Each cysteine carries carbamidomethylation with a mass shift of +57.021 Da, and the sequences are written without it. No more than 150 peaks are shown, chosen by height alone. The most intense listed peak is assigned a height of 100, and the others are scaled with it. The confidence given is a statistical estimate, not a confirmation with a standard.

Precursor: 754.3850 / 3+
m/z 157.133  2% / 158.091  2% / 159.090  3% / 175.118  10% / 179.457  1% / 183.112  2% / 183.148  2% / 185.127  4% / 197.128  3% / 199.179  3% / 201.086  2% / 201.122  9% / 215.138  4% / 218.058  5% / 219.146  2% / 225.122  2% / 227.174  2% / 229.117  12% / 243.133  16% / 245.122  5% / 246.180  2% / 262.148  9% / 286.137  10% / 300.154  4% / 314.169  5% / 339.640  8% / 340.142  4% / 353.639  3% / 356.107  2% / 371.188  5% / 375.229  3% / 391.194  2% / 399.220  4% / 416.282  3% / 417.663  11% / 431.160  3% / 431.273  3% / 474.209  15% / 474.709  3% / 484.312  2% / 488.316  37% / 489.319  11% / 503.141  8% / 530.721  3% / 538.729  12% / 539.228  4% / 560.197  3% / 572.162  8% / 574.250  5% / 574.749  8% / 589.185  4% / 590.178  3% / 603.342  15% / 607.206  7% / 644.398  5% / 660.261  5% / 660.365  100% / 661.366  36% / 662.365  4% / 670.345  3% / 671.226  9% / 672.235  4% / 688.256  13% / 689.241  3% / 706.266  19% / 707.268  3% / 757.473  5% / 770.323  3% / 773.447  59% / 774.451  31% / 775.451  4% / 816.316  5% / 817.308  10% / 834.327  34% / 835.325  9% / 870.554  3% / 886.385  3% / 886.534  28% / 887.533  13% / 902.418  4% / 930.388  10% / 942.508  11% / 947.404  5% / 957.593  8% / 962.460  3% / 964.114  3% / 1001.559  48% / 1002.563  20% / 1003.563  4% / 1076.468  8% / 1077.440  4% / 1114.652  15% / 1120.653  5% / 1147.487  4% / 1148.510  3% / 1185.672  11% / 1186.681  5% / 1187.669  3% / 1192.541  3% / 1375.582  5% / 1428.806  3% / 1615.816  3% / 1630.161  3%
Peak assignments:
660.365  y6
773.447  y7
1001.559  y9
488.316  y4
661.366  y6 isotope
834.327  b7
774.451  y7 isotope
886.534  y8
1002.563  y9 isotope
706.266  b6
243.133  LE internal
603.342  y5
1114.652  y10
887.533  y8 isotope
688.256  b6-H2O
229.117  LD internal
1185.672  y11
489.319  y4 isotope
930.388  b8-NH3
175.118  y1
286.137  LGD internal
817.308  b7-NH3
835.325  b7 isotope
201.122  LS internal
262.148  y2
503.141  b4-NH3
1076.468  b9
607.206  b5
314.169  LEA internal
245.122  y2-NH3
947.404  b8
816.316  b7-H2O
1375.582  b12
1186.681  y11 isotope
371.188  QLE internal
775.451  y7 2nd isotope
300.154  ALD internal
399.220  DILG internal
1147.487  b10
185.127  AL internal
1003.563  y9 2nd isotope
662.365  y6 2nd isotope
215.138  LE-CO internal
589.185  b5-H2O
707.268  b6 isotope
199.179  IL-CO internal
770.323  b7-CH4SO
590.178  b5-NH3
375.229  y3
689.241  b6-NH3
356.107  b3-NH3
227.174  IL internal
201.086  EA internal
183.112  LS-H2O internal
158.091  y1-NH3
225.122  LE-H2O internal
157.133  AL-CO internal
Candidate peptides:
1. QEDM[+15.9949]SVQLEALDILGDLLSR (firm, 99%)
Modifications: oxidation on M4 | Precursor error: +3.3 ppm | Matched intensity: 77% | Backbone bonds with an ion: 15 of 19 | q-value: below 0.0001 | Species: Mytilus edulis | Neutral mass: 2260.133 Da | Order not fixed by the main ion series: Q1-S5

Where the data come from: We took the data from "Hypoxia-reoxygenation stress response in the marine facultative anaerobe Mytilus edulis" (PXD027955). The sample is from Mytilus edulis. The sample: material: digestive gland mitochondria; extract: phosphoprotein enrichment; treatment: hypoxia-reoxygenation (10 min anoxia, 15 min reoxygenation). Protein digestion was performed with trypsin. MS/MS acquired on Q Exactive.